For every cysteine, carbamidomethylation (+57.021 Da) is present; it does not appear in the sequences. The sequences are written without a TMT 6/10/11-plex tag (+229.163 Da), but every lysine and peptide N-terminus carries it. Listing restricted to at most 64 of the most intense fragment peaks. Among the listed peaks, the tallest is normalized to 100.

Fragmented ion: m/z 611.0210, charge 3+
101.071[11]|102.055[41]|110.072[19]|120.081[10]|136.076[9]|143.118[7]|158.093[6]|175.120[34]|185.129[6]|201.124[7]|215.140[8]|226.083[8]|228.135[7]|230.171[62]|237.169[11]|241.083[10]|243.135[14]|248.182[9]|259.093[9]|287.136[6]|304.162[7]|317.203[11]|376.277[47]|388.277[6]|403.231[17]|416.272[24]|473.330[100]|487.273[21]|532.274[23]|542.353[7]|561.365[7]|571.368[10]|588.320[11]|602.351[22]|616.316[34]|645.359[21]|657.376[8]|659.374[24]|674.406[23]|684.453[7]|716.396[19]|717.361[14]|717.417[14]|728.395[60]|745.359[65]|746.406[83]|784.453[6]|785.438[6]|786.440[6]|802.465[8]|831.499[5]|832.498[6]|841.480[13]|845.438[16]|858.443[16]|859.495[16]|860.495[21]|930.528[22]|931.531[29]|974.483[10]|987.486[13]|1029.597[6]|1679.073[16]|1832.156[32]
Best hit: SVWGSLAVQNSPK
Match confidence: confident
Molecular formula: C77[13C]8H137N19[15N]2O23
Calculated mass: 1830.0405 Da
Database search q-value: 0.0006
Protein's organism: Homo sapiens
Measured neutral mass: 1830.041 Da
Order taken from the database: N10-S11
Fragment ions: 101.071 [imm(Q)]; 185.129 [int. LA]; 201.124 [int. SL]; 228.135 [int. VQ]; 230.171 [cleaved tag]; 237.169 [y2++]; 317.203 [b1]; 376.277 [y1]; 388.277 [a2]; 416.272 [b2]; 473.330 [y2]; 542.353 [y3-H2O]; 602.351 [b3]; 657.376 [y4-NH3]; 659.374 [b4]; 674.406 [y4]; 728.395 [b5-H2O]; 746.406 [b5]; 784.453 [y5-H2O]; 785.438 [y5-NH3]; 802.465 [y5]; 831.499 [a6]; 832.498 [a6 iso1]; 841.480 [b6-H2O]; 859.495 [b6]; 930.528 [b7]; 1029.597 [b8]

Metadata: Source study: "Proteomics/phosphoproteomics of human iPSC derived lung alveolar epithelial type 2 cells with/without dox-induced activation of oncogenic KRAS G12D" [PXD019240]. Source organism: Homo sapiens. Conditions of this sample: strain: iPSC line with NKX2-1 GFP and SFTPC tdTomato reporters; material: iPSC-derived alveolar epithelial type 2 cells; genotype: doxycycline-inducible KRAS G12D in AAVS1; extract: whole proteome; tmt mix: doxycycline vs vehicle. The digesting enzyme was trypsin. These spectra were measured on Q Exactive HF-X. The software merged each recognised isotope cluster into one peak at charge 1.